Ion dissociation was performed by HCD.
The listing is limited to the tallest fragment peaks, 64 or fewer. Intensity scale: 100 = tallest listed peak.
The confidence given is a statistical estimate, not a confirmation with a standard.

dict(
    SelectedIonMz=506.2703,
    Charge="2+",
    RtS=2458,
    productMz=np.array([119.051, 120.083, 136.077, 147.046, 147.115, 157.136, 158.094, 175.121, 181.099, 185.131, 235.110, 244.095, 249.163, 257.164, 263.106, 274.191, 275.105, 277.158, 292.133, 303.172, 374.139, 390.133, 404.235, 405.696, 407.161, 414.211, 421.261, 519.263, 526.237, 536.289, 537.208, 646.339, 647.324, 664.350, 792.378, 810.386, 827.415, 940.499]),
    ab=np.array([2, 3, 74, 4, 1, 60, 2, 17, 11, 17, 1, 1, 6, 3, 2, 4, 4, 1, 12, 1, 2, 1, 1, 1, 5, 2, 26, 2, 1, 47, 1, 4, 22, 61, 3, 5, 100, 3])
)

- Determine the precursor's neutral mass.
  With 1.00728 as the proton mass, (m/z − 1.00728) × 2 = 1010.526 Da.

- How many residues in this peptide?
  The peptide has 8 residues.

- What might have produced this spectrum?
  ALYQDFVR 99%

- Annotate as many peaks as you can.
  Imm-F = 120.083, Imm-Y = 136.077, a2 = 157.136, y1-NH3 = 158.094, y1 = 175.121, b2 = 185.131, internal DF-CO = 235.110, internal QD = 244.095, internal LY-CO = 249.163, y2-NH3 = 257.164, internal DF = 263.106, y2 = 274.191, internal LY = 277.158, internal YQ = 292.133, y3-NH3 = 404.235, y6-NH3++ = 405.696, internal YQD = 407.161, y6++ = 414.211, y3 = 421.261, y4-NH3 = 519.263, y4 = 536.289, y5-H2O = 646.339, y5-NH3 = 647.324, y5 = 664.350, y6-NH3 = 810.386, y6 = 827.415, y7 = 940.499

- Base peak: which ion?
  It is y6 at m/z 827.415: the last 6 residues (YQDFVR), charge 1+.

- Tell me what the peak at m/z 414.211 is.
  The peak at m/z 414.211 comes from y6++, that is, the last 6 residues (YQDFVR), charge 2+.

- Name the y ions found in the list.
  y1, y2, y3, y4, y5, y6 and y7.